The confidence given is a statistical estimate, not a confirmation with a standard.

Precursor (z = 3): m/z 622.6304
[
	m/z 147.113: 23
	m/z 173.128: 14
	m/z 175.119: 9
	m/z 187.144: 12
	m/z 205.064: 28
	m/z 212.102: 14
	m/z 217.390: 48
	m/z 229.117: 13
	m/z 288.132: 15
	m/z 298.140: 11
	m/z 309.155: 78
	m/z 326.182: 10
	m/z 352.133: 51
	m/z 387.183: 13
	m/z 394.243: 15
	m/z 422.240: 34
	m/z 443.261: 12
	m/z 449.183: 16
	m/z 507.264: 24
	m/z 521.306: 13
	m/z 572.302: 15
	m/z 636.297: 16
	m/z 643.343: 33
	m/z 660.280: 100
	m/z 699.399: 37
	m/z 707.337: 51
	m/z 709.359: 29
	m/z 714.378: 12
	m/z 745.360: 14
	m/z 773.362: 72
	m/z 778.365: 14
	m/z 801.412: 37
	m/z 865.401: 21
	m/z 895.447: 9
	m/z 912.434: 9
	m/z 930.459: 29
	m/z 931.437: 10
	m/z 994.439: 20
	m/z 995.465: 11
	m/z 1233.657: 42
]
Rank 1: M[Oxidation]GFPPNIVESAAENM[Oxidation]VK, 99%
Mods: oxidation on M1 and oxidation on M15
Calculated monoisotopic mass: 1864.8699 Da
Mass error: -0.3 ppm
Explained intensity: 73%
Bond coverage: 12 of 16
Source protein: Succinate--CoA ligase [ADP-forming] subunit beta, mitochondrial (SUCLA2, Q9P2R7)
Location: 226-242
Taxon: Homo sapiens
Observed mass: 1864.869 Da
Assigned peaks:
- 660.280: b6
- 309.155: int PPN
- 773.362: b7
- 352.133: b3
- 707.337: y6
- 801.412: y8-CH4SO
- 422.240: int PPNI
- 643.343: y6-CH4SO
- 709.359: y13++
- 205.064: b2
- 507.264: y4
- 147.113: y1
- 865.401: y8
- 994.439: y9
- 636.297: y5
- 449.183: b4
- 572.302: y5-CH4SO
- 288.132: b3-CH4SO
- 212.102: int PN
- 778.365: y7
- 521.306: int PPNIV
- 387.183: int VESA
- 229.117: int VE
- 714.378: y7-CH4SO
- 443.261: y4-CH4SO

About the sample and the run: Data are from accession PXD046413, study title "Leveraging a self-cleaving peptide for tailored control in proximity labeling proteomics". The origin of the sample is Homo sapiens. Sample details: material: cells; extract: streptavidin pull-down of biotinylated proteins. The sample was digested using trypsin. Spectrometer: Q Exactive HF. Where isotope peaks gave a fragment's charge, it was converted to its singly charged m/z.